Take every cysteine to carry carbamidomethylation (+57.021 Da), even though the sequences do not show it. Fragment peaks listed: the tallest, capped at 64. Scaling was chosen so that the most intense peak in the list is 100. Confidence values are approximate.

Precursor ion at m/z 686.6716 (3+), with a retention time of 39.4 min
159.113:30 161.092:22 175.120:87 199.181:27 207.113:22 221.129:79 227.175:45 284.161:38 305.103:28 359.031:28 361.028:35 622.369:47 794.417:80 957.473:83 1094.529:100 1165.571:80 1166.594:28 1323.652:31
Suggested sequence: TSLAYAQSAAHYGDFKTAR
Estimated probability: 90%
Precursor mass error: -1.8 ppm
Cleavages seen: 7 of 18
Protein match: Tetratricopeptide repeat-containing protein (SAMN04488557_2848, A0A1I7NQG7)
Location: 217-235
Neutral mass: 2056.993 Da
Annotation:
175.120 → y(1)
622.369 → y(5)
794.417 → y(7)
957.473 → y(8)
1094.529 → y(9)
1165.571 → y(10)
1323.652 → y(12)
284.161 → b(3)-H2O
161.092 → a(2)

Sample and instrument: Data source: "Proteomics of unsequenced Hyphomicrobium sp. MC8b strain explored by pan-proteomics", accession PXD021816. Derived from Hyphomicrobium sp. MC8b. Recorded for this sample: strain: MC8b; material: cells; medium: mineral minimal medium; time: exponential phase; genome: PRJEB40967. Enzymatic digestion was performed using trypsin. The mass spectrometer used for acquisition was Q Exactive HF.